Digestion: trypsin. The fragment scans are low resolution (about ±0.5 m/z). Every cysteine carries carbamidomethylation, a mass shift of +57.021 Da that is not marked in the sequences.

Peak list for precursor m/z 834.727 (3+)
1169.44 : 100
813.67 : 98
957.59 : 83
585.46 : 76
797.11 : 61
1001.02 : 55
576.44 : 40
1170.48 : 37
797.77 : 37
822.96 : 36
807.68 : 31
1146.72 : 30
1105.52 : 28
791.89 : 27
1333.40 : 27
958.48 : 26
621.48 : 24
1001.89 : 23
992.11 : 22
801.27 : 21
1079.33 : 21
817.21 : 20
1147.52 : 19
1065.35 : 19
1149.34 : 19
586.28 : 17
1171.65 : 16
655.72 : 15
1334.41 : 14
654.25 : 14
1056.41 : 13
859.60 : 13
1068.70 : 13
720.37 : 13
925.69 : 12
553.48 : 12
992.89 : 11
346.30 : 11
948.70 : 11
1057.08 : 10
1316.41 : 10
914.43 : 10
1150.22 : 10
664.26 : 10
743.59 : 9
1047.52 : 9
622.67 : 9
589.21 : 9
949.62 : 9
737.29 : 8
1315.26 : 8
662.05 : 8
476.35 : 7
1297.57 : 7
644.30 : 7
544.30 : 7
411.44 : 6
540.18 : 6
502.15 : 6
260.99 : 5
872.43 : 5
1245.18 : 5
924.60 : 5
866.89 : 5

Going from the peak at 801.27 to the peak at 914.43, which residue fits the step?
Observed 113.16, residue mass 113.08, matched to leucine or isoleucine (L/I).

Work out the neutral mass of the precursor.
In daltons, 2501.159, from (m/z − 1.00728) × 3.

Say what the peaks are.
y4 or a3 346.30 | b4 502.15 | y6 540.18 | y17³⁺ 544.30 | y12-H2O²⁺ 576.44 | y12²⁺ 585.46 | b5 589.21 | y7 654.25 | y14²⁺ 664.26 | y24³⁺ 797.11 | y8 801.27 | y18²⁺ 859.60 | b8 872.43 | y9 914.43 | y20²⁺ 957.59 | y21-H2O²⁺ 992.11 | y21²⁺ 1001.02 | y22²⁺ 1065.35 | b21²⁺ 1079.33 | y23²⁺ 1146.72 | y12 1169.44 | y12 13C 1170.48 | b13 1333.40 | b13 13C 1334.41

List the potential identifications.
1) IPYQSPVSSSESAPGTIM(+15.99)NGHGGGR | firm

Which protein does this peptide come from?
Ubiquitin-associated protein 2 (UBAP2, Q5T6F2), residues 626 to 650.

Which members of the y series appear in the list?
y6, y7, y8, y9, y12, y14, y17, y18, y20, y21, y22, y23 and y24.